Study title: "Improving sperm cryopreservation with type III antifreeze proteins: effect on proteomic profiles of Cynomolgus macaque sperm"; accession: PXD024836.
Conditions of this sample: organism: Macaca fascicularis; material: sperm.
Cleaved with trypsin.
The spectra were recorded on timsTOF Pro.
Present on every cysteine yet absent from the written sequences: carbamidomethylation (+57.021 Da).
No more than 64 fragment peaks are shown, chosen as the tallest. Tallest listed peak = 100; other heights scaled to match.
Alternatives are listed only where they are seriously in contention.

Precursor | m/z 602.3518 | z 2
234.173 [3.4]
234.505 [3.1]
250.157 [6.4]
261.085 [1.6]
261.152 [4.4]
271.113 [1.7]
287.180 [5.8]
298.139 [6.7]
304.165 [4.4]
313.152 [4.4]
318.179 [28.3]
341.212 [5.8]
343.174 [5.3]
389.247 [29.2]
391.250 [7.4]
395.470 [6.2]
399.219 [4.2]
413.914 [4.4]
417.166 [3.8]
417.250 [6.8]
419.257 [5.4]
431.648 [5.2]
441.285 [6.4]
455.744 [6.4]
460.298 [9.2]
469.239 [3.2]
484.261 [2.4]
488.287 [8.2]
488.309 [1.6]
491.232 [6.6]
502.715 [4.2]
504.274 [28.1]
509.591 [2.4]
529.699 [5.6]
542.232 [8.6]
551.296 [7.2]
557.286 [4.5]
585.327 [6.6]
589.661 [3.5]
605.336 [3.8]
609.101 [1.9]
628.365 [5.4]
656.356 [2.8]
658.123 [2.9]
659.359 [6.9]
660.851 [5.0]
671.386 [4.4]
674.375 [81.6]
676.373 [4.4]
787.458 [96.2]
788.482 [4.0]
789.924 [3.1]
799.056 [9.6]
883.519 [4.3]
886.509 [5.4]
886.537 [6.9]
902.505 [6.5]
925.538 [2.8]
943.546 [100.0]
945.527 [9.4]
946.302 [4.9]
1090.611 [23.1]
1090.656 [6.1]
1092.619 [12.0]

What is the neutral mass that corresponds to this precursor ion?
Neutral mass = 2 × (m/z − 1.00728) = 1202.689 Da.

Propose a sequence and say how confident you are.
IFGVLAVDTLR (confidence 0.99)

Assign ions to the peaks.
y9	943.55
y7	787.46
y6	674.38
y3	389.25
b3	318.18
y4	504.27
y10	1090.61
y8	886.54
b4	417.25
y5-H2O	585.33
int FGV	304.17
int LAVD	399.22
y6-H2O	656.36
y9-H2O	925.54

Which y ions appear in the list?
y3, y4, y6, y7, y8, y9 and y10.

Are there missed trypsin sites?
There are none.

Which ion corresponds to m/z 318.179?
m/z 318.179 is due to b3, that is, the first 3 residues (IFG), charge 1+.